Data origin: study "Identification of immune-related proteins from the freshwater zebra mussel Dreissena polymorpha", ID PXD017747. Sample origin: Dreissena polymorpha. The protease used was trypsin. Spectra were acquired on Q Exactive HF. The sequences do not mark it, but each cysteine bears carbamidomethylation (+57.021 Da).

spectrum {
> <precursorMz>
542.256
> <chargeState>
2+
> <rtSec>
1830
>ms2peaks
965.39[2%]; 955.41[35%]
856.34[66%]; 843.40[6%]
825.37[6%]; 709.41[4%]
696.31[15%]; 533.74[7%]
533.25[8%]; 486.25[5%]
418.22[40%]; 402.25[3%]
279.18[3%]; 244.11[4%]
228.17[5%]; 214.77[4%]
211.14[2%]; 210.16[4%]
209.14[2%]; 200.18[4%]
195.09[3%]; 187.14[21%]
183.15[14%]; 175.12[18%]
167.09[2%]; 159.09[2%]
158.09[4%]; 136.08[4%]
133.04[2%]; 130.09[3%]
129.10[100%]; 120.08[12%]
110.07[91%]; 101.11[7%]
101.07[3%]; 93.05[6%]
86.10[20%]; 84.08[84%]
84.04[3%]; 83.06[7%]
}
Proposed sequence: KVCYDGWR
Posterior probability: 0.99
Formula: C48H70N14O13S
Cleavages seen: 6 of 7
Source protein: Short-chain collagen C4 (DPMN_024281, A0A9D4LP99)
Species: Dreissena polymorpha
Neutral mass: 1082.497 Da
Order not fixed by the main ion series: G6-W7
Annotated peaks: {"imm. K-NH3": 84.08, "y_6": 856.34, "y_3": 418.22, "y_7": 955.41, "y_1": 175.12, "y_5": 696.31, "y_4": 533.25, "a_1": 101.11, "precursor-NH3++": 533.74, "b_2": 228.17, "b_2-H2O": 210.16, "y_1-NH3": 158.09, "a_2": 200.18, "imm. Y": 136.08, "imm. W": 159.09, "b_2-NH3": 211.14, "imm. C(cam)": 133.04}